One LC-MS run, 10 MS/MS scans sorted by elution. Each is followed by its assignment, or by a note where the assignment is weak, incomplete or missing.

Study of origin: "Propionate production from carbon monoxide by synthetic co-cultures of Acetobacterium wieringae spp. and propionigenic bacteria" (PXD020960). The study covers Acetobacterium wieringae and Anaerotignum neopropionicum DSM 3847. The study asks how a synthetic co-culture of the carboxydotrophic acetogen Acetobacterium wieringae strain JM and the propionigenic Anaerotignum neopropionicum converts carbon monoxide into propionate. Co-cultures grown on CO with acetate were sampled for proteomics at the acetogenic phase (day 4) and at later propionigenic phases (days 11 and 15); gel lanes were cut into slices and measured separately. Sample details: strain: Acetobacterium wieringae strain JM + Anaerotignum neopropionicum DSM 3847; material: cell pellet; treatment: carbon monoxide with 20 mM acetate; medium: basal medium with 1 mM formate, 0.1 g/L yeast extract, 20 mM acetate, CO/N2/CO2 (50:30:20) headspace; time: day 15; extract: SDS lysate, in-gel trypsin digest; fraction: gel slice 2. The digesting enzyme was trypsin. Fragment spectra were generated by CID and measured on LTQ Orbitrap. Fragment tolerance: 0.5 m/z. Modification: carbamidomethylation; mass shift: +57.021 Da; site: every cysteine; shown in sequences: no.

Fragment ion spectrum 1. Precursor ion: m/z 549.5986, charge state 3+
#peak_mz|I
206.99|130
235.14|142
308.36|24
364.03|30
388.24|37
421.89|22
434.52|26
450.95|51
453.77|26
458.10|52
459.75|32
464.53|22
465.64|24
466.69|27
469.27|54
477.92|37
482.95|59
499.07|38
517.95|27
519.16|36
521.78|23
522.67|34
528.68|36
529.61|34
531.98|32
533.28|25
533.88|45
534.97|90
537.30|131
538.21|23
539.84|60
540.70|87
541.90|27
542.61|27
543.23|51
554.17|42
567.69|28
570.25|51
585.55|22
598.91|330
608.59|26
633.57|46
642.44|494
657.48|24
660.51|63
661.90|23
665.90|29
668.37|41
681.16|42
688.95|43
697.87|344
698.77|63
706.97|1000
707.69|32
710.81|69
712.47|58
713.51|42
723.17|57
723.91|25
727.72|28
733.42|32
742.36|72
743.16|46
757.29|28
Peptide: YAESGGQTGDHGVIQK [very strong]
Explained peaks:
388.24	y3
598.91	y12++
642.44	y13++
706.97	y14++
235.14	b2
697.87	y14-H2O++
206.99	a2
537.30	a6

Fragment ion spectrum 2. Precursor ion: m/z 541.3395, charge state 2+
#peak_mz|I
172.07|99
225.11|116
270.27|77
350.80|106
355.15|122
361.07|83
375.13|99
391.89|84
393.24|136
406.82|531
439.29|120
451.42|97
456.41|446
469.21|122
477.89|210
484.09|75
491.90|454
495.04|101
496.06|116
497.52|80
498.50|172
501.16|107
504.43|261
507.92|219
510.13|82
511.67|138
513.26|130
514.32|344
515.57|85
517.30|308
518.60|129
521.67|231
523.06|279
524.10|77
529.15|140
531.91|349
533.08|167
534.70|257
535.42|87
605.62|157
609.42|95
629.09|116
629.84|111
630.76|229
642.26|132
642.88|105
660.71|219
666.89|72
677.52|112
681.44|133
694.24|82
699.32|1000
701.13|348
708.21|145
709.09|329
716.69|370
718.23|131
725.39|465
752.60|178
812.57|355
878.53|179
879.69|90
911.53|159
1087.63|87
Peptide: VAVIGKPNVGK [very strong]
Explained peaks:
514.32	y5
642.26	y6
699.32	y7
812.57	y8
406.82	y8++
911.53	y9
456.41	y9++
491.90	y10++
270.27	b3
878.53	b9
531.91	precursor-H2O++
879.69	b9 M+1

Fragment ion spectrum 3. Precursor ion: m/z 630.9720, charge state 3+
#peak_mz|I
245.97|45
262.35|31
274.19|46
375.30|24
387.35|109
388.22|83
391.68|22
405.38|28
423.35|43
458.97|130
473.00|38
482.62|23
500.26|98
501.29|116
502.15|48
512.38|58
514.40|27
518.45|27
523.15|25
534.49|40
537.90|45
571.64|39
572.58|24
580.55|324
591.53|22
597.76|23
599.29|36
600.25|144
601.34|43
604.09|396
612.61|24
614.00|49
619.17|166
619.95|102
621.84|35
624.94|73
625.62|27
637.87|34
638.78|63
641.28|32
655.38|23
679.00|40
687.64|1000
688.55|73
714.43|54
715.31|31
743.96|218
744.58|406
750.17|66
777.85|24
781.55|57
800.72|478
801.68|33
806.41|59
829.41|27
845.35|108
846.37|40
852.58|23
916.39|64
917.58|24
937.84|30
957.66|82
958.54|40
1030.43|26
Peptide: QYIIVDNEAGM[Oxidation]EHLSR [very strong]
Explained peaks:
375.30	y3
512.38	y4
641.28	y5
845.35	y7
916.39	y8
458.97	y8++
580.55	y10++
637.87	y11++
687.64	y12++
743.96	y13++
800.72	y14++
500.26	b4-H2O
501.29	b4-NH3
599.29	b5-H2O
600.25	b5-NH3
829.41	b7-NH3
387.35	y10+++ or b3-H2O
502.15	b4-NH3 M+1
601.34	b5-NH3 M+1
917.58	y8 M+1

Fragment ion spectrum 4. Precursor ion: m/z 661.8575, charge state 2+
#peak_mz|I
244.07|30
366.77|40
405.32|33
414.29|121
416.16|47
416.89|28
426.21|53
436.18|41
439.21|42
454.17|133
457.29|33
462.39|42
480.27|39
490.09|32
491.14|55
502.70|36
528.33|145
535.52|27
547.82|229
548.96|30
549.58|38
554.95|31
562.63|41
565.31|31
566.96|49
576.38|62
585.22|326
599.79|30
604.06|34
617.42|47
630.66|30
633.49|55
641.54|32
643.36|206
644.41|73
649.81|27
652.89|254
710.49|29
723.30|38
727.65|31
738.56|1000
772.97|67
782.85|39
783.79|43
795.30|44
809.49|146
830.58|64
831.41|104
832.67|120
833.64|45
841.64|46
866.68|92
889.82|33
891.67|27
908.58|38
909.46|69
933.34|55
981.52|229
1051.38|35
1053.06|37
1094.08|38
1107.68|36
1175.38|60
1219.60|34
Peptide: LDIN[Deamidated]GAPINPAAR [very strong]
Explained peaks:
414.29	y4
528.33	y5
641.54	y6
738.56	y7
809.49	y8
405.32	y8++
866.68	y9
981.52	y10
547.82	y11++
457.29	b4
585.22	b6
909.46	b9
439.21	b4-H2O
652.89	precursor-H2O++

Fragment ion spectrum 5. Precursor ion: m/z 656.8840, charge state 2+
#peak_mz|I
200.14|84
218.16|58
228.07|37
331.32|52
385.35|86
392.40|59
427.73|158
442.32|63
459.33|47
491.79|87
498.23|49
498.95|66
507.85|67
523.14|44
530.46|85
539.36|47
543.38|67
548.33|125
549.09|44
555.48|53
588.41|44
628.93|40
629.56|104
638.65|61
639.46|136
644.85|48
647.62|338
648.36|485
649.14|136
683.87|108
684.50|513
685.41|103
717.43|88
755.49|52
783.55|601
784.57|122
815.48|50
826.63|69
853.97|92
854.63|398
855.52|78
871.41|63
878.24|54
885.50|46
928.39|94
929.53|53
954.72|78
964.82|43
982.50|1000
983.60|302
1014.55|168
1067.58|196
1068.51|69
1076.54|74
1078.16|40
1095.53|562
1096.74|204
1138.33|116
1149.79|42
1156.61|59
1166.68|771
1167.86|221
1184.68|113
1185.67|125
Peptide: RVEIGEVAQLAK [very strong]
Explained peaks:
218.16	y2
331.32	y3
459.33	y4
530.46	y5
629.56	y6
815.48	y8
928.39	y9
1156.61	y11
385.35	b3
498.23	b4
555.48	b5
684.50	b6
783.55	b7
854.63	b8
427.73	b8++
982.50	b9
491.79	b9++
1095.53	b10
548.33	b10++
1166.68	b11
200.14	y2-H2O
442.32	y4-NH3
1149.79	b11-NH3
755.49	a7
826.63	a8
1067.58	a10
648.36	precursor-H2O++
685.41	b6 M+1
784.57	b7 M+1
855.52	b8 M+1
929.53	y9 M+1
983.60	b9 M+1
1167.86	b11 M+1

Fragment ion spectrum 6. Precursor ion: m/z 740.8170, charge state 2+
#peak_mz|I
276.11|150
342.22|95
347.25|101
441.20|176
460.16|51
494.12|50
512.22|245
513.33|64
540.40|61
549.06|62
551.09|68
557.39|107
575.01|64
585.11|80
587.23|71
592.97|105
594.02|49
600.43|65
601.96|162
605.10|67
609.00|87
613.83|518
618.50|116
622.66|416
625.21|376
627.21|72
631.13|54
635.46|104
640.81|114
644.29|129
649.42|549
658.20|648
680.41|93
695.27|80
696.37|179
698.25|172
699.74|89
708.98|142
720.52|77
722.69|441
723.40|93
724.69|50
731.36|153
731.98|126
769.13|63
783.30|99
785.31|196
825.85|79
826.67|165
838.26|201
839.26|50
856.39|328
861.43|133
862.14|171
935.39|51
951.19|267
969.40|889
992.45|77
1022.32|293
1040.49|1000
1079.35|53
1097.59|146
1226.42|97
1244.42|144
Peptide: EDMHNASALAGM[Oxidation]AF [very strong]
Explained peaks:
441.20	y4
512.22	y5
625.21	y6
696.37	y7
783.30	y8
627.21	b5
698.25	b6
785.31	b7
856.39	b8
969.40	b9
1040.49	b10
1097.59	b11
1244.42	b12
622.66	b12++
658.20	b13++
680.41	b6-H2O
838.26	b8-H2O
1079.35	b11-H2O
1226.42	b12-H2O
731.98	precursor-H2O++

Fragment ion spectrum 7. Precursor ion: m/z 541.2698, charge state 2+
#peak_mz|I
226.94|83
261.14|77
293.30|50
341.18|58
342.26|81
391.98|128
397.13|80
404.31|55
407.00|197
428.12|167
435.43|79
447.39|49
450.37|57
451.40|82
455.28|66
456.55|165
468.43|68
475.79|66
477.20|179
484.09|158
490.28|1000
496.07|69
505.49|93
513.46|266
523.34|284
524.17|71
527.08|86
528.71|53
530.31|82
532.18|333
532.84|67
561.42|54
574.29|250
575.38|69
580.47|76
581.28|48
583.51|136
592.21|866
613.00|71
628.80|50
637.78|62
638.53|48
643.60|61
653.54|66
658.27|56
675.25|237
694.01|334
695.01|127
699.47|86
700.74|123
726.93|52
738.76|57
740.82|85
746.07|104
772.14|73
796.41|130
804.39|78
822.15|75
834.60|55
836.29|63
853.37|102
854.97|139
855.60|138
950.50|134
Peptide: YTAAGQGFGPL [very strong]
Explained peaks:
490.28	y5
675.25	y7
407.00	b4
592.21	b6
796.41	b8
853.37	b9
950.50	b10
658.27	y7-NH3
574.29	b6-H2O
836.29	b9-NH3
532.18	precursor-H2O++
575.38	b6-H2O M+1

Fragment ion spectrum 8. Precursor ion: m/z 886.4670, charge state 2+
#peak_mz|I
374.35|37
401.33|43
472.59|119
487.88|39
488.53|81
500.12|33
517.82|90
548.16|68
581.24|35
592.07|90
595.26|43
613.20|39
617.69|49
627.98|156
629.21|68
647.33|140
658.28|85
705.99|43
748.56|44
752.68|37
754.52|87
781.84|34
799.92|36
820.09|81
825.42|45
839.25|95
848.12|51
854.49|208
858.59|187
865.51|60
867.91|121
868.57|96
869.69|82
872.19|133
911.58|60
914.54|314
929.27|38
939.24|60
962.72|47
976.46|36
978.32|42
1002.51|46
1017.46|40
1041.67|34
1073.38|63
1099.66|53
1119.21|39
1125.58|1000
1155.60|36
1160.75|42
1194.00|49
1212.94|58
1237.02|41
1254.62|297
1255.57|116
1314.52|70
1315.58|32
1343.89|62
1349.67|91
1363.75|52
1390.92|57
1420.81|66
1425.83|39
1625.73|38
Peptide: VFDGVEPNPSIETVIR [strong]
Explained peaks:
488.53	y4
914.54	y8
1125.58	y10
1254.62	y11
627.98	y11++
705.99	y13++
647.33	b6
858.59	b8
1155.60	b11
754.52	y14-H2O++
401.33	b4-H2O
500.12	b5-H2O
1255.57	y11 M+1

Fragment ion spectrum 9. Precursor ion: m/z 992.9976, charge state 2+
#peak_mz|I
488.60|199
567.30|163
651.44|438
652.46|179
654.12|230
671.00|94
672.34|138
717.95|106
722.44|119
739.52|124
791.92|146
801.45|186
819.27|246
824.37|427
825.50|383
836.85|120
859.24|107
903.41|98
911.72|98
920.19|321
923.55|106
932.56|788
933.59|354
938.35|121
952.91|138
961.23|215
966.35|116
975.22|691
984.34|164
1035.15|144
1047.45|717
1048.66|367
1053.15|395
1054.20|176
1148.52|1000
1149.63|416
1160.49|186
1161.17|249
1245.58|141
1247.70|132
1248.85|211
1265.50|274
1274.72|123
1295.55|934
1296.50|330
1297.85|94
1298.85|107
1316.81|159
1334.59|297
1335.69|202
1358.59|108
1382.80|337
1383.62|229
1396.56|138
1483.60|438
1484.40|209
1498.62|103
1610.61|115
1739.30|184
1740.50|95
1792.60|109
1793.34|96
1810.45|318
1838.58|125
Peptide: SLM[Oxidation]IEVDQEVSSFEQVK as its M+1 isotope [moderate]; alternatively SLM[Oxidation]IEVDQEVSSFEQ[Deamidated]VK [very weak]
Either deamidation, or the instrument picked a heavier isotope.
Explained peaks for the leading candidate:
824.37	y7
923.55	y8
1295.55	y11
932.56	b8
1160.49	b10
1247.70	b11
1334.59	b12
1610.61	b14
933.59	b8 M+1
1296.50	y11 M+1
1335.69	b12 M+1

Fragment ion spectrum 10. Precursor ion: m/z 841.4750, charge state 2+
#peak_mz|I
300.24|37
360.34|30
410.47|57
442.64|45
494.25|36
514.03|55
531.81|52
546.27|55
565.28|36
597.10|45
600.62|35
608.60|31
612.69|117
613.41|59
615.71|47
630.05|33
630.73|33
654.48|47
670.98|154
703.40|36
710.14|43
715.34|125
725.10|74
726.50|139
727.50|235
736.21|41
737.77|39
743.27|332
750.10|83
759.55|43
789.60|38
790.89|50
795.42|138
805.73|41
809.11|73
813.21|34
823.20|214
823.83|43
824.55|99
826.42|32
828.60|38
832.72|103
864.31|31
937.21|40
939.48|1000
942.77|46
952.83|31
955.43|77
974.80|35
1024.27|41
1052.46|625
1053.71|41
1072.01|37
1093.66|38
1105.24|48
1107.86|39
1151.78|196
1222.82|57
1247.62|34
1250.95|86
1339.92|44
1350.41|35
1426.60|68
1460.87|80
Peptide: QFLAAVLPDPSTLGPR [moderate]
Explained peaks:
727.50	y7
939.48	y9
1052.46	y10
1151.78	y11
743.27	b7
955.43	b9
824.55	y8-H2O
726.50	b7-NH3
715.34	a7
832.72	precursor-H2O++